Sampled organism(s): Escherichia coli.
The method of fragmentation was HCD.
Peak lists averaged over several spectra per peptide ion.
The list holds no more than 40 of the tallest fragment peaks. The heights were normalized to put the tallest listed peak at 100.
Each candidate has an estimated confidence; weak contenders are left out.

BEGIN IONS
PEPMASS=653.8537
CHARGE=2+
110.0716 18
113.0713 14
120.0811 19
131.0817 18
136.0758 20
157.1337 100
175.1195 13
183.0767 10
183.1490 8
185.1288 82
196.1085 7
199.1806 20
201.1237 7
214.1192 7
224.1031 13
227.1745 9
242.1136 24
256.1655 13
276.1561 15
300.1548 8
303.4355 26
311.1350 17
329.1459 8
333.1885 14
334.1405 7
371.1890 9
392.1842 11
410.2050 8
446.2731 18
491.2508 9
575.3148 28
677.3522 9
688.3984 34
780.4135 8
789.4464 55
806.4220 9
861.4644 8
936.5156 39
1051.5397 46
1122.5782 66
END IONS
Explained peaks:
175.1195: y1+ +R
333.1885: y3+ +SA
446.2731: y4+ +L
575.3148: y5+ +E
688.3984: y6+ +L
789.4464: y7+ +T
936.5156: y8+ +F
1051.5397: y9+ +D
1122.5782: y10+ +A
185.1288: b2+ +AL
256.1655: b3+ +A
371.1890: b4+ +D
157.1337: a2+
201.1237: internal LS
300.1548: internal LAD
334.1405: internal ADF
491.2508: internal FTLE
120.0811: immonium F
ID: ALADFTLELSAR
ID confidence: secure, 99%
Elemental formula: C58H95N15O19 | Matched intensity: 66% | Order taken from the database: A1-L2, S10-A11